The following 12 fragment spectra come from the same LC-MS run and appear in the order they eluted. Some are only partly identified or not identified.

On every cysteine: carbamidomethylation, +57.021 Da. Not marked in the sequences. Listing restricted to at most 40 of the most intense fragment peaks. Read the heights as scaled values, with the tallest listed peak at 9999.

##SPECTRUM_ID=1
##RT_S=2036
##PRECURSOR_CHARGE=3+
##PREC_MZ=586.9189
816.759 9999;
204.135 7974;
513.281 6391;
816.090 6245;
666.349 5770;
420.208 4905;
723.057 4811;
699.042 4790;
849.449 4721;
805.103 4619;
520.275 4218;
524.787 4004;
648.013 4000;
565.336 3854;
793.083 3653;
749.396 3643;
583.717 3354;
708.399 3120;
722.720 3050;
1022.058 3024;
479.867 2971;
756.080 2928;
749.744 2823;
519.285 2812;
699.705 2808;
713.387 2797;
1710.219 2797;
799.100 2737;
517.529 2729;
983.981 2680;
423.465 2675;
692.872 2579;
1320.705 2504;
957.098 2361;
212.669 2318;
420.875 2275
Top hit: no confident match
Measured neutral mass: 1757.735 Da

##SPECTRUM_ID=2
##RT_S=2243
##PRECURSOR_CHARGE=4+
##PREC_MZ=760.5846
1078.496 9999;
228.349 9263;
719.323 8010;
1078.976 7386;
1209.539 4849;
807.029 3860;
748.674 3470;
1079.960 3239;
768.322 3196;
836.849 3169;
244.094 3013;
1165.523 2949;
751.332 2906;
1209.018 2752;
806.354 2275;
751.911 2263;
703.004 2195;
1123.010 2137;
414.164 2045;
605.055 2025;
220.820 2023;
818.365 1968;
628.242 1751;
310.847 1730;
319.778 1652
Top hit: no reliable match
Measured neutral mass: 3038.309 Da

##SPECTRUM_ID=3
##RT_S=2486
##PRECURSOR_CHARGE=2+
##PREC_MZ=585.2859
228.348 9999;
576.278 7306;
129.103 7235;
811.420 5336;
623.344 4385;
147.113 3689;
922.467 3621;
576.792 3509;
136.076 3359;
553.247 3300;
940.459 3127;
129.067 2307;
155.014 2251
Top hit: QTESTSFLEK - fairly high, 90%
Calculated monoisotopic mass: 1168.5612 Da
Mass error: -3.4 ppm
Bond coverage: 4 of 9
Measured neutral mass: 1168.557 Da
Labelled peaks: 147.113 [y1], 623.344 [y5], 811.420 [y7], 940.459 [y8], 129.103 [y1-H2O], 922.467 [y8-H2O], 576.278 [p-H2O 2+]

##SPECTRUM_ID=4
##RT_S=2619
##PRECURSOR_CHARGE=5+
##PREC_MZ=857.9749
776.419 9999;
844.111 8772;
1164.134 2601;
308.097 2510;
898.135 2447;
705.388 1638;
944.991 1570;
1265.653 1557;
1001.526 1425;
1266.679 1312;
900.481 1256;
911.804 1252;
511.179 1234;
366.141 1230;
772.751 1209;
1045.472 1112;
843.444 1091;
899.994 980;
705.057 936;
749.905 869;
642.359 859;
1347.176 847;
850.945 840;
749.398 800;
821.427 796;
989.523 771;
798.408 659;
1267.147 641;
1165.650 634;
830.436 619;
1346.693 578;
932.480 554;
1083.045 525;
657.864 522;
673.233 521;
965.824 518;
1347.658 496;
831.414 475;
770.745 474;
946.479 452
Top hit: no peptide assigned
Measured neutral mass: 4284.838 Da

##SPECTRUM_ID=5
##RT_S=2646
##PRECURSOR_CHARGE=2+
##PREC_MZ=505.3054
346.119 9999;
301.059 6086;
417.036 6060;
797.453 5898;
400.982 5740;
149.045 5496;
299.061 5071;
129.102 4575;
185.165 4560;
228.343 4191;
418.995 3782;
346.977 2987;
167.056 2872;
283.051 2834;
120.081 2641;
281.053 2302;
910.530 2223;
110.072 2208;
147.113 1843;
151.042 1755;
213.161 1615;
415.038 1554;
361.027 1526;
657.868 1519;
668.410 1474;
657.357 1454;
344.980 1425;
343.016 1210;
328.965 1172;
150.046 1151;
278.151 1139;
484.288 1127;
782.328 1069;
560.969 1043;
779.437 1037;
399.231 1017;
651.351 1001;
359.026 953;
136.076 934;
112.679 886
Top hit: VLEALHSIK - fairly high, 85% or another sequence or form - very low, 15%
Calculated monoisotopic mass: 1008.5968 Da
Mass error: -0.5 ppm
Bond coverage: 5 of 8
Measured neutral mass: 1008.596 Da
Labelled peaks: 147.113 [y1], 484.288 [y4], 668.410 [y6], 797.453 [y7], 399.231 [y7 2+], 910.530 [y8], 213.161 [b2], 129.102 [y1-H2O], 779.437 [y7-H2O], 185.165 [a2], 110.072 [imm(H)]

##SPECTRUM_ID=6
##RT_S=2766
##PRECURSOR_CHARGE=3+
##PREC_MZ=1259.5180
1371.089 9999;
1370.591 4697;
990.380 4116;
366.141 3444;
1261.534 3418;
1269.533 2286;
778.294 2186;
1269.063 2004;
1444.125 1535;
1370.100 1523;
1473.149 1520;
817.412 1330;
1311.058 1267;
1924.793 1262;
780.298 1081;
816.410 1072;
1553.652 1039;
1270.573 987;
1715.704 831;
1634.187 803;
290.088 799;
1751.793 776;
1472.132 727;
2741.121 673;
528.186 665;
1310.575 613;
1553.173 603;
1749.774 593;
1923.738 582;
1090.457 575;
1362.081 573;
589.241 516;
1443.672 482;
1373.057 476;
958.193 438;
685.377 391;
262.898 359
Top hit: unidentified
Measured neutral mass: 3775.532 Da

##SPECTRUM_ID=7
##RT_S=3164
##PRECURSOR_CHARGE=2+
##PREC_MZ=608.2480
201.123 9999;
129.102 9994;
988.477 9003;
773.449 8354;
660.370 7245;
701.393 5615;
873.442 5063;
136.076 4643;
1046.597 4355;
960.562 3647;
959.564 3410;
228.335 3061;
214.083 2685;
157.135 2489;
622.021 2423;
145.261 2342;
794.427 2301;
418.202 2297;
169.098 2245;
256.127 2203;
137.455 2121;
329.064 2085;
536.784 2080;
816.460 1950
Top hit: not identified
Measured neutral mass: 1214.481 Da

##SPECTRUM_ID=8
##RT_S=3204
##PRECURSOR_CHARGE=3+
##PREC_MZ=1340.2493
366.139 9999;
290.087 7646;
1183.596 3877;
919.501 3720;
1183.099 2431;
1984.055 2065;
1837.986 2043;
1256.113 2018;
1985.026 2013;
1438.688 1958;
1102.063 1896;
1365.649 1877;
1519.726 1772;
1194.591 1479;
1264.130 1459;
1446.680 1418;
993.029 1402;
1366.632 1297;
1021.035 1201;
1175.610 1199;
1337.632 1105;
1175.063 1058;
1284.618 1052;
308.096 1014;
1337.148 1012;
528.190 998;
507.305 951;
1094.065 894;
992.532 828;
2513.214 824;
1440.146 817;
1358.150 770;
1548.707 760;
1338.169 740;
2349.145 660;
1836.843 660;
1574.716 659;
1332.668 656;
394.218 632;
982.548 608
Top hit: unassigned
Measured neutral mass: 4017.726 Da

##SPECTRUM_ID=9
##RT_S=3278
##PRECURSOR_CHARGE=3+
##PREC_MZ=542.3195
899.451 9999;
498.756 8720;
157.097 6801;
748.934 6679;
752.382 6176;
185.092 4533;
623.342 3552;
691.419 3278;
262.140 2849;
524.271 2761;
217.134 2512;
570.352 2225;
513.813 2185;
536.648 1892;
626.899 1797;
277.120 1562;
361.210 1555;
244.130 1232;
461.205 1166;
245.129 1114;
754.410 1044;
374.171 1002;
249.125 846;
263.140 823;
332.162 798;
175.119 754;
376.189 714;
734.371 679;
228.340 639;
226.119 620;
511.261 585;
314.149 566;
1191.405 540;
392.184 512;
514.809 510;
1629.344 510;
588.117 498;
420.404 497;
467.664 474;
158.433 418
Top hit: KDEILGIANNRLIR - fairly high, 90%
Calculated monoisotopic mass: 1623.9420 Da
Mass error: -3.3 ppm
Bond coverage: 6 of 13
Measured neutral mass: 1623.937 Da
Labelled peaks: 175.119 [y1], 513.813 [y9 2+], 570.352 [y10 2+], 626.899 [y11 2+], 691.419 [y12 2+], 748.934 [y13 2+], 244.130 [b2], 226.119 [b2-H2O], 536.648 [p-NH3 3+]
Likely co-fragmented peptide: SPFEVYVDK, 2+, precursor 542.27. Ions: 185.092 [b2], 262.140 [y2], 332.162 [b3], 361.210 [y3], 461.205 [b4], 524.271 [y4], 623.342 [y5], 752.382 [y6], 899.451 [y7]

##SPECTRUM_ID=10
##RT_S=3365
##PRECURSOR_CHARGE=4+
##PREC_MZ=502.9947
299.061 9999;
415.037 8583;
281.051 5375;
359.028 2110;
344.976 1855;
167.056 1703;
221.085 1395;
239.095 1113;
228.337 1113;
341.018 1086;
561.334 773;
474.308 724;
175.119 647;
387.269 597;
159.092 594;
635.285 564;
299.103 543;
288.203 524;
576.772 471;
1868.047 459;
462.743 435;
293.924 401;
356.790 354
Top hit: QNSKKDWMWEDSSVLR - fairly high, 90%
Calculated monoisotopic mass: 2007.9473 Da
Mass error: +1.2 ppm
Bond coverage: 5 of 15
Measured neutral mass: 2007.950 Da
Labelled peaks: 175.119 [y1], 288.203 [y2], 387.269 [y3], 474.308 [y4], 561.334 [y5], 159.092 [imm(W)]

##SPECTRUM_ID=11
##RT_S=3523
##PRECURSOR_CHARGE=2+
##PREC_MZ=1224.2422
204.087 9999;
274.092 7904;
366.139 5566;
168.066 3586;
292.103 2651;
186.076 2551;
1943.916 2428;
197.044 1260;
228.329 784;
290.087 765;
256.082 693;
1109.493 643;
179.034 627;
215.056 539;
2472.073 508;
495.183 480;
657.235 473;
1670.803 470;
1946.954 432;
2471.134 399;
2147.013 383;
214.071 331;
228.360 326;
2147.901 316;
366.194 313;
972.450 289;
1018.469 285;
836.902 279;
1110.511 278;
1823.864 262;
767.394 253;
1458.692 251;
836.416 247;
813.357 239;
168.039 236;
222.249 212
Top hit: no confident match
Measured neutral mass: 2446.470 Da

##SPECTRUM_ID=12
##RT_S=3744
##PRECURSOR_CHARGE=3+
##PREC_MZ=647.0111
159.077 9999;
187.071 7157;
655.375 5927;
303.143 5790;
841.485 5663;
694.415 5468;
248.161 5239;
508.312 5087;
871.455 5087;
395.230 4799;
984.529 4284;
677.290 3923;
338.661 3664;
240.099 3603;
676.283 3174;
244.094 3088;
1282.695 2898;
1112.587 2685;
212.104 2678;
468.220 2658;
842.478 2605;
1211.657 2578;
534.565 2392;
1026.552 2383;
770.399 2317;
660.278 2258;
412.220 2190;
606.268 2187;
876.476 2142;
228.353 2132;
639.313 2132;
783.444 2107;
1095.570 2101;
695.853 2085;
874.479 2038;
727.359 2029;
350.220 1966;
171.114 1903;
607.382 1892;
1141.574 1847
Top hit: DAGEGLLAVQITDPEGKPK selected as M+1 - fairly high, 90%
Calculated monoisotopic mass: 1937.0106 Da
Bond coverage: 10 of 18
Measured neutral mass: 1938.011 Da (M+1 peak)
Labelled peaks: 655.375 [y6], 770.399 [y7], 871.455 [y8], 984.529 [y9], 1112.587 [y10], 1211.657 [y11], 1282.695 [y12], 783.444 [y15 2+], 876.476 [y17 2+], 187.071 [b2], 244.094 [b3], 727.359 [b8], 1095.570 [y10-NH3], 159.077 [a2], 412.220 [internal PEGK]
Likely co-fragmented peptide: QQTQHAVEGDCDIHVLKQDGQFSVLFTK, 5+, precursor 646.52. Ions: 248.161 [y2], 395.230 [y3], 508.312 [y4], 607.382 [y5], 694.415 [y6], 1026.552 [y9]

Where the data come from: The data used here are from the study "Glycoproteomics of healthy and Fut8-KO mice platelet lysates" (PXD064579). Sample origin: Mus musculus. Platelet lysate proteins reduced, alkylated, trypsin digested, desalted on R3-C18 SPE, glycopeptides enriched by ZIC-HILIC-C8 SPE; nanoLC C18 75 min gradient, Orbitrap Exploris 480 positive mode DDA top10 HCD. Sample conditions: material: platelet lysate; extract: HILIC glycopeptide enrichment of tryptic peptides. Proteins were proteolysed with trypsin. Instrument: Orbitrap Exploris 480, HCD.